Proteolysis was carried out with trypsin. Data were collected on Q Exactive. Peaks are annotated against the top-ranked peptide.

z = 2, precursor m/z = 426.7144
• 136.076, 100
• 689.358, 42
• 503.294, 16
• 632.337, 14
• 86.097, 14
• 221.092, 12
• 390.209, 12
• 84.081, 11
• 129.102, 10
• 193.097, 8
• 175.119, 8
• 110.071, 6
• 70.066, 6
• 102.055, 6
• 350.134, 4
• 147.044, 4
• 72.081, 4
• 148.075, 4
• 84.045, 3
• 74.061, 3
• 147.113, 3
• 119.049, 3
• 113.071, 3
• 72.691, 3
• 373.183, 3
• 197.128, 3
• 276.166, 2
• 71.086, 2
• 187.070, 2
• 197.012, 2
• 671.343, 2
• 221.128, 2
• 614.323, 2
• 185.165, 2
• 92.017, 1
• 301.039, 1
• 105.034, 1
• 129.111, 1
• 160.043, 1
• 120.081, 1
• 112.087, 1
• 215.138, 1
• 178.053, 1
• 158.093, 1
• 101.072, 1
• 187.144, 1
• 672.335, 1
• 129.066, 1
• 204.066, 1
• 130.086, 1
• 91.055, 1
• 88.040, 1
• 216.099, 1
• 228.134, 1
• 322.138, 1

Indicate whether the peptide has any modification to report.
No, there is none to report.

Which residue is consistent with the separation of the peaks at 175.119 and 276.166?
The gap amounts to 101.047; the matching residue is threonine (T) at residue mass 101.048.

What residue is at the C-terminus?
Arginine, R.

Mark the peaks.
175.119  y1
276.166  y2
390.209  y3
503.294  y4
632.337  y5
689.358  y6
221.092  b2
350.134  b3
158.093  y1-NH3
373.183  y3-NH3
614.323  y5-H2O
671.343  y6-H2O
672.335  y6-NH3
193.097  a2
322.138  a3
187.070  int. GE
216.099  int. NT
228.134  int. IN
74.061  Imm-T
84.045  Imm-E-H2O
86.097  Imm-L/I
102.055  Imm-E
112.087  Imm-R-NH3
136.076  Imm-Y

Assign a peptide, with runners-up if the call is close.
1. YGEINTR [99%]

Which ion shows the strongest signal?
At m/z 136.076: Imm-Y, corresponding to the immonium ion of tyrosine.

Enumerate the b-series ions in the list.
b2 and b3.

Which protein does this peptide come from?
Protein 4.1 homolog (cora, Q9V8R9), residues 930 to 936.

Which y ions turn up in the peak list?
y1, y2, y3, y4, y5 and y6.